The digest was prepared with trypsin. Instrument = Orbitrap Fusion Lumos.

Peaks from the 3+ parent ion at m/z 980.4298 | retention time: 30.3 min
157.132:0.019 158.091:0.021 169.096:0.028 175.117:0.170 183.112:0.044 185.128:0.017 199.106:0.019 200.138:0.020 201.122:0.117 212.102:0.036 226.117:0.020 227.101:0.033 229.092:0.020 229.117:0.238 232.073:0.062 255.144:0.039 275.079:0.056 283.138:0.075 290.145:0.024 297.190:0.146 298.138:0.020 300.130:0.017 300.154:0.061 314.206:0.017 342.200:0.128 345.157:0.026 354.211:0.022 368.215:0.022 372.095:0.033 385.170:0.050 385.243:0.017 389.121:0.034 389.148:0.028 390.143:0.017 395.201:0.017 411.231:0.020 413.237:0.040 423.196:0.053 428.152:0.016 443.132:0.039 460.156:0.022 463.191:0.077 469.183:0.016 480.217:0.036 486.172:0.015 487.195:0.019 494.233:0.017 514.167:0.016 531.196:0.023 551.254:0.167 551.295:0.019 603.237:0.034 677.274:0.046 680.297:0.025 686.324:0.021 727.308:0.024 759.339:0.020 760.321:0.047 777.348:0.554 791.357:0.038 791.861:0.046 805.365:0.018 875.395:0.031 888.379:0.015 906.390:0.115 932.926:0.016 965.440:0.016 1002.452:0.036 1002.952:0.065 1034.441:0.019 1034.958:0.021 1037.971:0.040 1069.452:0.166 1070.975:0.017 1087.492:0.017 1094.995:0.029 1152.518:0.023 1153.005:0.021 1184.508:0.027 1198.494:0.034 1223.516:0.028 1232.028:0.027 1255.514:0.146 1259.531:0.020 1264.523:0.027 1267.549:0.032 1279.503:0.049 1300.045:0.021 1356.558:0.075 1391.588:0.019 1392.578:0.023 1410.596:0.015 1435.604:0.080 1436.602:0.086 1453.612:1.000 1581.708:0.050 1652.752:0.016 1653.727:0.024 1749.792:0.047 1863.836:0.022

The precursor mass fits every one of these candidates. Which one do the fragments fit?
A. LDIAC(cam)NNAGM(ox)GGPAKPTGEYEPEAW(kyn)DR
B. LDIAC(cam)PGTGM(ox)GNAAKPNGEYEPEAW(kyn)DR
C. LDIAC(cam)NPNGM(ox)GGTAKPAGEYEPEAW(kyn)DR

Pick A, LDIAC(cam)NNAGM(ox)GGPAKPTGEYEPEAW(kyn)DR.

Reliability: 0.90
Peak assignments: {"175.117": "y1", "290.145": "y2", "480.217": "y3", "551.254": "y4", "680.297": "y5", "777.348": "y6", "906.390": "y7", "1069.452": "y8", "1198.494": "y9", "1255.514": "y10", "1356.558": "y11", "1453.612": "y12", "727.308": "y12++", "1581.708": "y13", "791.357": "y13++", "1652.752": "y14", "1749.792": "y15", "875.395": "y15++", "1863.836": "y17", "1034.441": "y19++", "229.117": "b2", "342.200": "b3", "413.237": "b4", "158.091": "y1-NH3", "463.191": "y3-NH3", "759.339": "y6-H2O", "760.321": "y6-NH3", "888.379": "y7-H2O", "1435.604": "y12-H2O", "1002.452": "y19-CH4SO++", "201.122": "a2", "314.206": "a3", "385.243": "a4", "157.132": "internal-IA-CO", "169.096": "internal-PA", "185.128": "internal-IA", "199.106": "internal-PT", "200.138": "internal-AK", "212.102": "internal-GGP", "226.117": "internal-GPA", "227.101": "internal-EP", "229.092": "internal-NN", "232.073": "internal-AC(cam)", "275.079": "internal-C(cam)N", "283.138": "internal-GGPA", "297.190": "internal-PAK", "298.138": "internal-PEA", "300.130": "internal-NNA", "300.154": "internal-DIA", "345.157": "internal-IAC(cam)", "354.211": "internal-GPAK", "385.170": "internal-PTGE", "389.121": "internal-C(cam)NN", "390.143": "internal-NAGM(ox)", "460.156": "internal-AC(cam)NN", "603.237": "internal-PEAW(kyn)D", "677.274": "internal-PTGEYE", "791.861": "y13++ isotope", "1002.952": "y19-CH4SO++ isotope", "1436.602": "y12-H2O isotope"}